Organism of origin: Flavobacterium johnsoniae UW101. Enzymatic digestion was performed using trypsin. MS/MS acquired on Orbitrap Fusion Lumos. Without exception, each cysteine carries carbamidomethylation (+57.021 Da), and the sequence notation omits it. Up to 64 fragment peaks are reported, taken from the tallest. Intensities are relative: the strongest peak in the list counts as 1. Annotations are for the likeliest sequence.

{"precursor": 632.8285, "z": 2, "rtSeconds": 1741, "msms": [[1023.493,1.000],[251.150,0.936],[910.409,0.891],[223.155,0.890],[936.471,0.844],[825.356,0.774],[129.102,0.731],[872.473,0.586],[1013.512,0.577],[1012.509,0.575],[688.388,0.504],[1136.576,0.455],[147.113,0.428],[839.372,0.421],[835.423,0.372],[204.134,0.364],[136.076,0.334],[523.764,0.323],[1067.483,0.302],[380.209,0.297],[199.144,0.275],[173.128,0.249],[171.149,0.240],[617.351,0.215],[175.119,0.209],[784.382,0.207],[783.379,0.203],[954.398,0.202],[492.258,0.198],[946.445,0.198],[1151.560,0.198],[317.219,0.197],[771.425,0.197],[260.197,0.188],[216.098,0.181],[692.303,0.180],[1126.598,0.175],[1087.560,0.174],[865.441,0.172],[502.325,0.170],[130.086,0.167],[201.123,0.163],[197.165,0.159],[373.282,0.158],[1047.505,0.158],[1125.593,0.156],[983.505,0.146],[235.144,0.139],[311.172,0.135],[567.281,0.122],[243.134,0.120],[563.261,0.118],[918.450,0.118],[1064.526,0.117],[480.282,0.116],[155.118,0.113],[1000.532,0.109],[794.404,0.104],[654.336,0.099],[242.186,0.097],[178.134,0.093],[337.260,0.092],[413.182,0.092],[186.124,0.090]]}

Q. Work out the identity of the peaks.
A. y1-18 (129.102) | y1-17 (130.086) | y1 (147.113) | a2 (173.128) | b2 (201.123) | y2-18 (242.186) | y2 (260.197) | b3-18 (311.172) | y3 (373.282) | y4 (502.325) | y9-18(2+) (523.764) | y10-18(2+) (567.281) | y5 (617.351) | y6 (688.388) | y7-64 (771.425) | y7 (835.423) | y8-64 (872.473) | y8 (936.471) | y9-64 (1000.532) | y9-17 (1047.505) | y9 (1064.526) | y10-64 (1087.560) | y10 (1151.560)

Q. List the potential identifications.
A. LSQTM[Oxidation]ADELLK
Confidence: very strong
Other possibilities: none close
Apparently also in the isolation window: HLFAANEYLGK, 2+, precursor 631.83. Ions: y2 (204.134) | b2 (251.150) | y3 (317.219) | y4 (480.282) | b6 (654.336) | b7 (783.379) | y7 (794.404) | y8 (865.441) | b8 (946.445) | y9 (1012.509) | y10 (1125.593)